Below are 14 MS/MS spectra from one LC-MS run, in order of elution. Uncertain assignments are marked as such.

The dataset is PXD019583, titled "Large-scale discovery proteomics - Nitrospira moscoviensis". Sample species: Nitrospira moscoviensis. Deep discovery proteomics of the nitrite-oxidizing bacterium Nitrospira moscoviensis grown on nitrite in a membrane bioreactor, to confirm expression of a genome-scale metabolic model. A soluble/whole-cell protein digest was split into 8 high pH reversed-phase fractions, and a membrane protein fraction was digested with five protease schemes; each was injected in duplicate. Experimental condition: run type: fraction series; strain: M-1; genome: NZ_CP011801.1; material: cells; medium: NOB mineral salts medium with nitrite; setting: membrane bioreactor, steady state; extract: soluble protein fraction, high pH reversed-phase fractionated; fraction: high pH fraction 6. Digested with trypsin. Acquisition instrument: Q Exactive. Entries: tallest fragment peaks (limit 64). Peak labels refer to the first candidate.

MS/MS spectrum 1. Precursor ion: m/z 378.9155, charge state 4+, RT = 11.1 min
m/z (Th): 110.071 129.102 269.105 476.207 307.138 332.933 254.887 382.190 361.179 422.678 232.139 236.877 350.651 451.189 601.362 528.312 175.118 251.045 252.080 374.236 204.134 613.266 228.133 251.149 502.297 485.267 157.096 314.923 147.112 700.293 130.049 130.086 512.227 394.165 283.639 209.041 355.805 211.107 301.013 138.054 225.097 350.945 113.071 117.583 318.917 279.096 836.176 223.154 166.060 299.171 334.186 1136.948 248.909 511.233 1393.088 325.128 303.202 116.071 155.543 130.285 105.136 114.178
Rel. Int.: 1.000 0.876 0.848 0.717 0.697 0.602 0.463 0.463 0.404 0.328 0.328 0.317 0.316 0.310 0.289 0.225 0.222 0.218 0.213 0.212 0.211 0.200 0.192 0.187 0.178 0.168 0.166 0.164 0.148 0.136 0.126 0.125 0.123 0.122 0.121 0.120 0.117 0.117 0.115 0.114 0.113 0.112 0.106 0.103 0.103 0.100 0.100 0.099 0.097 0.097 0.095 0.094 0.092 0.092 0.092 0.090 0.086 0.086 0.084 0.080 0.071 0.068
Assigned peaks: imm H at 110.071, y1 at 175.118, int. HL-CO at 223.154, int. SH at 225.097, y2 at 232.139, int. HL at 251.149, b2 at 269.105, y5++ at 307.138, y6++ at 350.651, y3 at 361.179, b3 at 382.190, y7++ at 394.165, y8++ at 422.678, y9++ at 451.189, y4 at 476.207, b4 at 511.233, y5 at 613.266, y6 at 700.293
Hits:
- MHLETGGSSHDEGR (confidence 0.99)
PTMs: none
Elemental formula: C59H93N21O24S

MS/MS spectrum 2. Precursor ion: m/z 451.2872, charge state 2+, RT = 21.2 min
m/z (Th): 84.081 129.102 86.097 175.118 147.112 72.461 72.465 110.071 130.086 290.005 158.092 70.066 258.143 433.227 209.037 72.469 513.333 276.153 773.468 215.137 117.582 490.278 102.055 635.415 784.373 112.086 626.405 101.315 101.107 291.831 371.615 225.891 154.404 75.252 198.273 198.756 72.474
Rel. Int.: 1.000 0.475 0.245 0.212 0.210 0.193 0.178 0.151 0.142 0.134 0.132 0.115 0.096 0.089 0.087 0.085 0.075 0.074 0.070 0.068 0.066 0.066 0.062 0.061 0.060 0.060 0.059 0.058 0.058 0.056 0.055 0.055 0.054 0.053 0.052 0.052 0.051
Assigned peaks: imm K-NH3 at 84.081, imm L/I at 86.097, a1 at 101.107, imm E at 102.055, y1-H2O at 129.102, y1-NH3 at 130.086, y1 at 147.112, y2-H2O at 258.143, y2 at 276.153, y4 at 490.278, b5 at 513.333, y7 at 773.468
Hits:
- KGLITIEK (confidence 0.99)
PTMs: none
Elemental formula: C41H76N10O12

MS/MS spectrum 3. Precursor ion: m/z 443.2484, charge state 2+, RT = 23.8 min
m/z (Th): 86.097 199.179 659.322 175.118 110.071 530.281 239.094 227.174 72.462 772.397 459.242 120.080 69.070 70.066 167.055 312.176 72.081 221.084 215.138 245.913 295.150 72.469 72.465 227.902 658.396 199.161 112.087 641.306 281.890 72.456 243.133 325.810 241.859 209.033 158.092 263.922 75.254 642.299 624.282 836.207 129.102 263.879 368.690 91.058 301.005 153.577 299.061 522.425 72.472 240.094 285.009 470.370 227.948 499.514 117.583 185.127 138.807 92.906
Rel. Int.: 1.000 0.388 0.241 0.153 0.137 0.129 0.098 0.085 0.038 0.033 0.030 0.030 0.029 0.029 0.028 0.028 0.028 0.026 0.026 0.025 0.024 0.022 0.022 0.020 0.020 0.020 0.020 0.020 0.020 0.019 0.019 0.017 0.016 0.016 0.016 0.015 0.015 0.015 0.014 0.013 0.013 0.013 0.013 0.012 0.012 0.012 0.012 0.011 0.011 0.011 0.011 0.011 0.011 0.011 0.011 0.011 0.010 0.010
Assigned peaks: imm L/I at 86.097, imm H at 110.071, imm R-NH3 at 112.087, imm F at 120.080, y1-NH3 at 158.092, y1 at 175.118, a2 at 199.179, int. IE-CO at 215.138, b2 at 227.174, int. IE at 243.133, y2-NH3 at 295.150, y2 at 312.176, y3 at 459.242, y4 at 530.281, y5-H2O at 641.306, y5-NH3 at 642.299, y5 at 659.322, y6 at 772.397
Hits:
- IIEAFHR (confidence 0.99)
PTMs: none
Elemental formula: C41H64N12O10

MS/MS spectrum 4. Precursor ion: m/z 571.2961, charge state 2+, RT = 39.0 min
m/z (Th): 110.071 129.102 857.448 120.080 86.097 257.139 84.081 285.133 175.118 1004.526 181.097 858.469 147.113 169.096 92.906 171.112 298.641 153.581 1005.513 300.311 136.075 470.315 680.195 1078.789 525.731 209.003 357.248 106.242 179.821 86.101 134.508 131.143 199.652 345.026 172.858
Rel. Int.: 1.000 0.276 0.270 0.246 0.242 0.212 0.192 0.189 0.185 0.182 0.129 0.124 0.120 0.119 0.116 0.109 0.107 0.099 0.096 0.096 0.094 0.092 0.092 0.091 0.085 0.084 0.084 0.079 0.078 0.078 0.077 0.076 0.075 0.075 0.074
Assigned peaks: imm L/I at 86.097, imm H at 110.071, imm F at 120.080, y1 at 175.118, a2 at 257.139, b2 at 285.133, y7 at 857.448, y8 at 1004.526
Hits:
- HFGVEFIHR (confidence 0.90)
PTMs: none
Elemental formula: C54H76N16O12

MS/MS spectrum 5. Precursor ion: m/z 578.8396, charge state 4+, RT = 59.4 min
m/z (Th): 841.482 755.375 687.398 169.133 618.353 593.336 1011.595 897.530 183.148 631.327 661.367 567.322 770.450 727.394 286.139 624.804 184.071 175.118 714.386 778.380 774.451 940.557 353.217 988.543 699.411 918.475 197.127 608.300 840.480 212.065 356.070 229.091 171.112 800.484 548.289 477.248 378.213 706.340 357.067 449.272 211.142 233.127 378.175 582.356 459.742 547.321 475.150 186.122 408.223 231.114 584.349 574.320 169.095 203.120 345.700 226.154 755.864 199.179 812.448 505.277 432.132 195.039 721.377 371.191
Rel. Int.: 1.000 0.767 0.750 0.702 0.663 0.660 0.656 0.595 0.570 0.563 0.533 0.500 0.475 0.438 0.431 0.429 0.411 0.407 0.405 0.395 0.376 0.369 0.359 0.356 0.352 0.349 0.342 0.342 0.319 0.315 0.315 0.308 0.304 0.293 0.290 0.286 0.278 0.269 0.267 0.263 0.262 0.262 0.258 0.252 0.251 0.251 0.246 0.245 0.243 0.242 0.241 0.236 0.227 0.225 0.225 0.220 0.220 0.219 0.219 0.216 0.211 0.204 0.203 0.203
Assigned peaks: b2 at 169.095, b7++ at 345.700, y11-NH3++ at 547.321, y12++ at 584.349, b6 at 593.336, y6 at 699.411, y7 at 770.450, y8 at 841.482, y9 at 940.557, y10 at 1011.595
Hits:
- APKPAQPVLATAGVAVAAADRPLK (confidence 0.90)
PTMs: none
Elemental formula: C104H178N30O29

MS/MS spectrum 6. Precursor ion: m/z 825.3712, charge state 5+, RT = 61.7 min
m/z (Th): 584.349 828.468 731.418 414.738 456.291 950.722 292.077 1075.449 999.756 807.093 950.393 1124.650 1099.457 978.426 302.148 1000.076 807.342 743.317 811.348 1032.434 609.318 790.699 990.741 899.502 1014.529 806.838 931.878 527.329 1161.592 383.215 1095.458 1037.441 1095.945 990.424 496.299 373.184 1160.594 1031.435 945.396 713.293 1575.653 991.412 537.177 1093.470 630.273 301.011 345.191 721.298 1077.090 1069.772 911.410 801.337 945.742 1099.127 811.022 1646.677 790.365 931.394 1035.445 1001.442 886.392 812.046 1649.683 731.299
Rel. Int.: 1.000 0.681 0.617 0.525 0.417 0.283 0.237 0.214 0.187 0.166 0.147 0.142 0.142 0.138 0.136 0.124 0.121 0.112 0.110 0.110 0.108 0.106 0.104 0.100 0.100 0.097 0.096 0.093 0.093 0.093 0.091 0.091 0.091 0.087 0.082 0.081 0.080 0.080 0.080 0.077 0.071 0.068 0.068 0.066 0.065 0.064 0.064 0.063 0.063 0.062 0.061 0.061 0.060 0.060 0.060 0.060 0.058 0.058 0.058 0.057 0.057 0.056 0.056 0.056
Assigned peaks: b2 at 292.077, int. PFG at 302.148, int. APFG at 373.184, y8++ at 414.738, y4 at 456.291, y5 at 527.329, y6 at 584.349, b11++ at 721.298, y7 at 731.418, y8 at 828.468, y9 at 899.502, b15++ at 931.394, b23+++ at 950.393, b23+++ isotope at 950.722, y10 at 1014.529, b26+++ at 1075.449, b18++ at 1095.458, b27+++ at 1099.127, b27+++ isotope at 1099.457, b13 at 1649.683
Hits:
- MC(cam)VSC(cam)EHFRPHAHPDAEQPHHC(cam)QFLDAPFGAPALR (confidence 0.90)
PTMs: carbamidomethylation on C2, carbamidomethylation on C5 and carbamidomethylation on C22
Elemental formula: C179H260N56O50S4

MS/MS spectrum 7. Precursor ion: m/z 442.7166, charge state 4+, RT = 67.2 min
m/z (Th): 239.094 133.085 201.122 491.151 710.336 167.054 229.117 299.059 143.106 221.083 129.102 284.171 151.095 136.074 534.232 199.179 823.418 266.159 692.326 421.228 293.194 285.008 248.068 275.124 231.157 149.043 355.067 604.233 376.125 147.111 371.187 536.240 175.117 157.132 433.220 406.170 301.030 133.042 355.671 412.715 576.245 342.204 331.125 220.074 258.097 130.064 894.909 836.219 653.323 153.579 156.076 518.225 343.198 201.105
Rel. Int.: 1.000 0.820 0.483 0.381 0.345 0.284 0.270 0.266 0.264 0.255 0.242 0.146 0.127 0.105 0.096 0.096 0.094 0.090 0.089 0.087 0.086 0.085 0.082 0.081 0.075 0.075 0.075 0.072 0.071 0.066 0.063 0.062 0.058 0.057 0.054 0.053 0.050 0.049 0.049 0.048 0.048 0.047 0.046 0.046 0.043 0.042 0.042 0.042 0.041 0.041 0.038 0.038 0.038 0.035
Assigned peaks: y1-H2O at 129.102, a1 at 133.042, y1 at 147.111, a2 at 220.074, b2 at 248.068, y2-H2O at 266.159, y2 at 284.171, int. SQD at 331.125, y6++ at 355.671, b3 at 376.125, y3 at 421.228, b4 at 491.151, a5 at 576.245, b5 at 604.233, y6-H2O at 692.326, y6 at 710.336, y7 at 823.418
Hits:
- C(cam)SQDLLDLIGTMHHK (confidence 0.99)
PTMs: carbamidomethylation on C1
Elemental formula: C74H122N22O24S2

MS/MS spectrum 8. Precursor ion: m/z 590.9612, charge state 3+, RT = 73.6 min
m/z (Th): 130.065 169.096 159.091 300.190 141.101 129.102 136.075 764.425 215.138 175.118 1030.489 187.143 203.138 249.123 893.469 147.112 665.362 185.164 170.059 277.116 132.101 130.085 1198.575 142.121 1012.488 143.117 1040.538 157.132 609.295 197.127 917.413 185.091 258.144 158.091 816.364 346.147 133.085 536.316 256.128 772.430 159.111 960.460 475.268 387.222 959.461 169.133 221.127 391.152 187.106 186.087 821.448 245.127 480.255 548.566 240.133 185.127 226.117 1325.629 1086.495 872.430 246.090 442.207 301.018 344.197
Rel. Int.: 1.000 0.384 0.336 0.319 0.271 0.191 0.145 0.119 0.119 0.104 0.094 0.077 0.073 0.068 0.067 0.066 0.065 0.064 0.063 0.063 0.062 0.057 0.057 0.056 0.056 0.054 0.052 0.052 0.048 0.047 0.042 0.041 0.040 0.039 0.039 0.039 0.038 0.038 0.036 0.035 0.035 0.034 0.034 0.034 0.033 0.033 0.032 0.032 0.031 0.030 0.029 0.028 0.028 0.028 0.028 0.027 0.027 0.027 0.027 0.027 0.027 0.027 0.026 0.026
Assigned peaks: y1 at 132.101, imm W at 159.091, y2-H2O at 185.127, a2 at 187.143, b2-H2O at 197.127, y2 at 203.138, b2 at 215.138, int. APA at 240.133, int. SAP at 256.128, y3 at 300.190, b3-H2O at 344.197, y4 at 387.222, int. PAWS at 442.207, b8 at 872.430, b9 at 959.461, b9 isotope at 960.460, b10-H2O at 1012.488, b10 at 1030.489, b12 at 1198.575
Hits:
- ITFTGTHNSAPAWSPAL (confidence 0.99)
PTMs: none
Elemental formula: C81H119N21O24

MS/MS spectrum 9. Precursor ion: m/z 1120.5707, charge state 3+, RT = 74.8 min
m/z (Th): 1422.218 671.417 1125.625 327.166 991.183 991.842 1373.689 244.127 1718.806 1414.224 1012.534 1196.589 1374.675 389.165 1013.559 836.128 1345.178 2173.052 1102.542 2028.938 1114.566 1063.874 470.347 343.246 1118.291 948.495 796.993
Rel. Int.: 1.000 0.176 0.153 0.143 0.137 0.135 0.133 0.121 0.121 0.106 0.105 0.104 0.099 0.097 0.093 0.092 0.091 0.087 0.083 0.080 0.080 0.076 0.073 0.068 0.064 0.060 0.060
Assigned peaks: int. DK at 244.127, b7-H2O++ at 327.166, b4 at 389.165, y6 at 671.417, y9 at 1012.534, y21++ at 1102.542, prec-H2O+++ at 1114.566, y10 at 1125.625, y23++ at 1196.589, y26++ at 1345.178, y27++ at 1373.689, y28++ at 1422.218
Hits:
- ATTDKPGPLSTSPRPTGPPSSSDIPEDLAQALR (confidence 0.60)
- something unlisted (confidence 0.40)

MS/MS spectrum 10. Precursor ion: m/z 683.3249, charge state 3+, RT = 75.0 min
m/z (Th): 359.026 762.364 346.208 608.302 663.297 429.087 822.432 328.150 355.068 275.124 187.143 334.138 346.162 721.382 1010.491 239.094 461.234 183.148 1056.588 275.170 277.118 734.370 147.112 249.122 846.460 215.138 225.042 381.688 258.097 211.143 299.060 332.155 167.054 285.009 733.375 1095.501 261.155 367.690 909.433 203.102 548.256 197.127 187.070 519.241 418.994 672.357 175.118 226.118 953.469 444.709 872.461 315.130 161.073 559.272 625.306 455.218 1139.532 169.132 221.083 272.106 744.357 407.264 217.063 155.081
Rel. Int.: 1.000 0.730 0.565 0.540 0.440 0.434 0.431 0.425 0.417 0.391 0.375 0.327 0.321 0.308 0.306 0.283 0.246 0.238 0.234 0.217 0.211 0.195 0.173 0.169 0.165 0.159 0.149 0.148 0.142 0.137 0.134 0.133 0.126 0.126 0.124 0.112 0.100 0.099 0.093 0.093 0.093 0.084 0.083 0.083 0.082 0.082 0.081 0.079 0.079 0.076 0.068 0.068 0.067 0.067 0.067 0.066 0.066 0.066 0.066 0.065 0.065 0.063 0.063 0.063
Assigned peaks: y1 at 147.112, int. EG at 187.070, int. TI-CO at 187.143, int. TI-H2O at 197.127, int. TI at 215.138, int. FE-CO at 249.122, b2 at 275.124, y3 at 275.170, int. FE at 277.118, int. DAGA at 315.130, b3-H2O at 328.150, b6++ at 332.155, int. FEG at 334.138, b3 at 346.162, y4 at 346.208, b7++ at 381.688, b8++ at 455.218, y5 at 461.234, b10++ at 548.256, y6 at 608.302, b6 at 663.297, y7 at 721.382, a7 at 734.370, b7-H2O at 744.357, b7 at 762.364, y8 at 822.432, b8 at 909.433, y9 at 953.469, y10 at 1010.491, b10 at 1095.501, y11 at 1139.532
Hits:
- HHAPYGVFEGMTIFDAGAK (confidence 0.99)
PTMs: none
Elemental formula: C94H134N24O26S

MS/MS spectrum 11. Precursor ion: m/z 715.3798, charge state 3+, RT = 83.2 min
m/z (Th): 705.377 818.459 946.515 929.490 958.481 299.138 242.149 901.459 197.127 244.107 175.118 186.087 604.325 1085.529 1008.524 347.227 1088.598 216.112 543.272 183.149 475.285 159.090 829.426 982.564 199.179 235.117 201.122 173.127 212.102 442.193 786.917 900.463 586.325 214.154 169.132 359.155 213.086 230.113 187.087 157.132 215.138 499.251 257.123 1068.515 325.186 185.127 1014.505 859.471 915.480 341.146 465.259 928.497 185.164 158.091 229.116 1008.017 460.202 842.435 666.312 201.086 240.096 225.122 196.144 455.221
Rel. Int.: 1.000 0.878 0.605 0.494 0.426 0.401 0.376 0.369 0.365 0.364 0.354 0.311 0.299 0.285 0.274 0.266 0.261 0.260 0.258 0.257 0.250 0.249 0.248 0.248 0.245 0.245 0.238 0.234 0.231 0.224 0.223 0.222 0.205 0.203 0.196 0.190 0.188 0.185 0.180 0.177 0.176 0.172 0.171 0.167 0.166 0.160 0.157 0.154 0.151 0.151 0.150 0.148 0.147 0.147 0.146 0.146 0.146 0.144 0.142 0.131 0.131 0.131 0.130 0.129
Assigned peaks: int. IA-CO at 157.132, int. AN-CO at 158.091, imm W at 159.090, int. TV-CO at 173.127, int. IA at 185.127, int. AN at 186.087, int. IT-H2O at 197.127, int. TV at 201.122, int. QT-H2O at 212.102, int. LQ-CO at 214.154, int. IT at 215.138, a2 at 216.112, int. QT at 230.113, int. LQ at 242.149, b2 at 244.107, int. ANA at 257.123, int. TEQ-H2O at 341.146, y3 at 347.227, int. TEQ at 359.155, int. TEQT at 460.202, y4 at 475.285, b10++ at 543.272, y5-H2O at 586.325, y5 at 604.325, y6 at 705.377, y7 at 818.459, b7 at 829.426, b8 at 900.463, y8-H2O at 928.497, y8-NH3 at 929.490, y8 at 946.515, b9 at 1014.505, b10-NH3 at 1068.515, b10 at 1085.529
Hits:
- GWTNKEIANALQITEQTVK (confidence 0.99)
PTMs: none
Elemental formula: C94H154N26O31

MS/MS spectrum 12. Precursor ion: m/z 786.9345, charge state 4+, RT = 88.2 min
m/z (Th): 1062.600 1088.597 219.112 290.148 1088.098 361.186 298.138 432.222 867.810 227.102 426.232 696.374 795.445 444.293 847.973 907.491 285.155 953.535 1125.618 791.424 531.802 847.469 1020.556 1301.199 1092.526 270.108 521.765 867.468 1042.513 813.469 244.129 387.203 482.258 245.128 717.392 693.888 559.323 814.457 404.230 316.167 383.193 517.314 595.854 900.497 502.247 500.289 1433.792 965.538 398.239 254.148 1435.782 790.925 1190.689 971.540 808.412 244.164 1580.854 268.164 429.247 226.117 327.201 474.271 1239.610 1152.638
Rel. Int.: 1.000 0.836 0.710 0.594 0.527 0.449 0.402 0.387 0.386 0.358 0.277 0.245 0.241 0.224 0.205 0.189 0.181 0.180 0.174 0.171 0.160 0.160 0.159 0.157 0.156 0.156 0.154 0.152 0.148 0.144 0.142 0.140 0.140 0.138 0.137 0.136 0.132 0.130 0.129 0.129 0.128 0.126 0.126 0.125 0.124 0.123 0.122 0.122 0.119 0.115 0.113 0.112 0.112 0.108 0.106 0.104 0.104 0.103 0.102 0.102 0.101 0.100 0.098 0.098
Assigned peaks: b2 at 219.112, int. PE at 227.102, int. DK at 244.129, int. PAV at 268.164, int. PGD at 270.108, b3 at 290.148, int. PEA at 298.138, int. AAAL at 327.201, b4 at 361.186, int. PGDL at 383.193, a5 at 404.230, int. PEAK at 426.232, b5 at 432.222, y4 at 444.293, y9-H2O++ at 474.271, int. PGDLV at 482.258, y10++ at 531.802, y5 at 559.323, y11++ at 595.854, y6 at 696.374, y14++ at 717.392, y15++ at 790.925, y15++ isotope at 791.424, y7 at 795.445, y16++ at 847.469, y16++ isotope at 847.973, y25+++ at 867.468, y25+++ isotope at 867.810, y18++ at 953.535, y9 at 965.538, y10 at 1062.600, y21++ at 1088.098, y21++ isotope at 1088.597, y11 at 1190.689, b13 at 1239.610, y14 at 1433.792, y15 at 1580.854
Hits:
- AFAAALPEAKPGDLVLFGADKPAVVHDVLGR (confidence 0.99)
PTMs: none
Elemental formula: C145H230N38O40
Probable second peptide in the scan: SLRPTDSYTAFFASPEDVIIK (3+, m/z 786.40): y7 at 813.469, y8 at 900.497, y9 at 971.540, b10 at 1092.526

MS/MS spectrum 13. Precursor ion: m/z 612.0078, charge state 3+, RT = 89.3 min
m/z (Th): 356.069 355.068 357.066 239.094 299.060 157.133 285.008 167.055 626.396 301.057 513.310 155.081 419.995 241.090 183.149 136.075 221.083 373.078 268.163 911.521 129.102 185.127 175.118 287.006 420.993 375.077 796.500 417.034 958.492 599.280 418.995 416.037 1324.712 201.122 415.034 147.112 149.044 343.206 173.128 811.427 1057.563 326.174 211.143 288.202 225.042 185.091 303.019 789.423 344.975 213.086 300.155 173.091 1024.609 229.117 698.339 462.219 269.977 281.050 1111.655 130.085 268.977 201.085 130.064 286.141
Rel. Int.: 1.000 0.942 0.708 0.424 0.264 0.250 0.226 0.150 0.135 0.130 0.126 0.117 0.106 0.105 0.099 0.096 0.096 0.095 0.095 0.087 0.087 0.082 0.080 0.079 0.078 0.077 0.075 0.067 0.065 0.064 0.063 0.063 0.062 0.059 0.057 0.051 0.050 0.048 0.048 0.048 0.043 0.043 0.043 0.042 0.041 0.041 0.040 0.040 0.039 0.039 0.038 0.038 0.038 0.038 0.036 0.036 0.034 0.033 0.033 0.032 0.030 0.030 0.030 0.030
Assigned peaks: y1-H2O at 129.102, y1-NH3 at 130.085, y1 at 147.112, a2 at 157.133, b2 at 185.127, b3 at 300.155, y4 at 462.219, y5 at 599.280, y6 at 698.339, y7 at 811.427, y8 at 958.492, y9 at 1057.563, y12 at 1324.712
Hits:
- AIDPLPGIVFLVHGEEK (confidence 0.90)
PTMs: none
Elemental formula: C86H136N20O24

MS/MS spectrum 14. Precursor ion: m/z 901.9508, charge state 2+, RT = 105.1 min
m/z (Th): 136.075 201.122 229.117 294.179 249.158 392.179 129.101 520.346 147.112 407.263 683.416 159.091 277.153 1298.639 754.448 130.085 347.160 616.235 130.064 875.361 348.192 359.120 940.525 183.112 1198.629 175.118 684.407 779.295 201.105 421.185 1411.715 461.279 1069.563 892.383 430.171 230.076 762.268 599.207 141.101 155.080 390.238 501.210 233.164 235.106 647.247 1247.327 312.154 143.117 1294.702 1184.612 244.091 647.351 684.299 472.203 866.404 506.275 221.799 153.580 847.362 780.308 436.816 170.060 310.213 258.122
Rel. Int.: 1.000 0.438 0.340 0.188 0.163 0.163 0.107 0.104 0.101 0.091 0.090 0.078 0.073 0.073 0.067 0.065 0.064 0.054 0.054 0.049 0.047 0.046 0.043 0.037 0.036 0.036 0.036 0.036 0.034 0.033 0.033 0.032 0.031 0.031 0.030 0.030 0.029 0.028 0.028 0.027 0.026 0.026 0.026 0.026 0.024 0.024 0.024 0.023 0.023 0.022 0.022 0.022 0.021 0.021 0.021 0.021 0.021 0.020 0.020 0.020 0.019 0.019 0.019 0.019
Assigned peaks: y1-H2O at 129.101, y1-NH3 at 130.085, imm Y at 136.075, y1 at 147.112, imm W at 159.091, a2 at 201.122, b2 at 229.117, int. DN at 230.076, int. AY at 235.106, int. NE at 244.091, int. WA at 258.122, y2-NH3 at 277.153, y2 at 294.179, int. AYL at 348.192, int. DNE at 359.120, y3-NH3 at 390.238, b3 at 392.179, y3 at 407.263, int. WAY at 421.185, int. NEW at 430.171, int. IDNE at 472.203, int. NEWA at 501.210, y4 at 520.346, y6 at 754.448, y7 at 940.525, y8 at 1069.563, y10 at 1298.639, y11 at 1411.715
Hits:
- DLYIDNEWAYLLFK (confidence 0.99)
PTMs: none
Elemental formula: C88H123N17O24